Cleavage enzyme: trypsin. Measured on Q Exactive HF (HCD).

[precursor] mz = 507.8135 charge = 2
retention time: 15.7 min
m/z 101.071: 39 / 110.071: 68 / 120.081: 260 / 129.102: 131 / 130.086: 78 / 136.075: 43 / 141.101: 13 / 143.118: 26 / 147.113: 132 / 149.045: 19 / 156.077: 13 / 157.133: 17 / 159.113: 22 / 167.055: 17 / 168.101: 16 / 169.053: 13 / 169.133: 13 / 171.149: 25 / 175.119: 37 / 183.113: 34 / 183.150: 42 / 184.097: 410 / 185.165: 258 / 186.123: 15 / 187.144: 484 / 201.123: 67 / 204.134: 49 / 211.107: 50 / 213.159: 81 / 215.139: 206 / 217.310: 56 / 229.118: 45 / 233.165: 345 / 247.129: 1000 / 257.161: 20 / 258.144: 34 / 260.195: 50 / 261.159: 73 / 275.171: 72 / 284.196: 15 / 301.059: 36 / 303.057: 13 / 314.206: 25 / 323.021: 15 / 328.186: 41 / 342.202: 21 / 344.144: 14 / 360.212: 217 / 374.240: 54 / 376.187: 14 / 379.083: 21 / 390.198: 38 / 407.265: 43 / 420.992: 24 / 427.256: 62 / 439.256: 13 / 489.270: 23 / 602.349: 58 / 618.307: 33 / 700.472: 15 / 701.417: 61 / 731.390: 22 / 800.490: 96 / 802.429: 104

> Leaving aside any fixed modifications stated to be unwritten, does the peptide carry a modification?
Yes, the peptide has succinylation on K5.

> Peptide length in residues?
A total of 8 residues.

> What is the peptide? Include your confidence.
1. TLVVK[Succinyl]VQK | very high

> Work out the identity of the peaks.
imm(Q) = 101.07, y1-H2O = 129.10, y1-NH3 = 130.09, y1 = 147.11, a2 = 187.14, b2 = 215.14, y2-H2O = 257.16, y2-NH3 = 258.14, y2 = 275.17, b3 = 314.21, y3 = 374.24, VVK[Succinyl] internal = 427.26, y4 = 602.35, y5 = 701.42, y6 = 800.49

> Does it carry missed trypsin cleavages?
No, none.

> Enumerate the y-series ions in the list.
y1, y2, y3, y4, y5 and y6.